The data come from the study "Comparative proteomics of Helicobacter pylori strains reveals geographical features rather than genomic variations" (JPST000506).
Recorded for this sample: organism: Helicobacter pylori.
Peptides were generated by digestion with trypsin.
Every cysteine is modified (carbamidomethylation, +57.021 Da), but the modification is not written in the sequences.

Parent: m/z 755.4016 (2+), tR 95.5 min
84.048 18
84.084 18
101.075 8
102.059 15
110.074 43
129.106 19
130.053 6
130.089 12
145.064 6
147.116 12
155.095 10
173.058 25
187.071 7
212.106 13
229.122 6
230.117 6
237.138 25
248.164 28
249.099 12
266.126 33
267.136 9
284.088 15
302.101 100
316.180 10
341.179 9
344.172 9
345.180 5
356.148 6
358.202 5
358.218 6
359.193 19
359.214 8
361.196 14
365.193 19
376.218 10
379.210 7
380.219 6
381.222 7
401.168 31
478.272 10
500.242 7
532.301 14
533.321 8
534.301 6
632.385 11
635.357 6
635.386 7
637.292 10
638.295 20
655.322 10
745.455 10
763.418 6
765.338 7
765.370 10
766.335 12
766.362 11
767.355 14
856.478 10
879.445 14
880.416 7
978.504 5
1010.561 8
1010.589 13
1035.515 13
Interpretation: DGEVVHQ[Deamidated]LVGVQTK
Confidence: fairly confident, 85%
Mods: deamidation on Q7 | Calculated mass: 1508.7835 Da | Matched intensity: 46% | Cleavages seen: 10 of 13
Peak assignments:
84.048 18 ?
84.084 18 ?
101.075 8 ?
102.059 15 ?
110.074 43 immonium H
129.106 19 ?
130.053 6 ?
130.089 12 y1-NH3
145.064 6 ?
147.116 12 ?
155.095 10 ?
173.058 25 b2
187.071 7 internal GE
212.106 13 ?
229.122 6 ?
230.117 6 ?
237.138 25 internal VH
248.164 28 y2
249.099 12 ?
266.126 33 ?
267.136 9 ?
284.088 15 b3-H2O
302.101 100 b3
316.180 10 ?
341.179 9 ?
344.172 9 ?
345.180 5 ?
356.148 6 ?
358.202 5 y3-H2O
358.218 6 ?
359.193 19 y3-NH3
359.214 8 ?
361.196 14 ?
365.193 19 ?
376.218 10 y3
379.210 7 ?
380.219 6 ?
381.222 7 ?
401.168 31 b4
478.272 10 ?
500.242 7 b5
532.301 14 y5
533.321 8 ?
534.301 6 ?
632.385 11 ?
635.357 6 ?
635.386 7 ?
637.292 10 b6
638.295 20 ?
655.322 10 ?
745.455 10 ?
763.418 6 ?
765.338 7 ?
765.370 10 ?
766.335 12 b7
766.362 11 ?
767.355 14 ?
856.478 10 y8-NH3
879.445 14 ?
880.416 7 ?
978.504 5 b9
1010.561 8 y9
1010.589 13 ?
1035.515 13 b10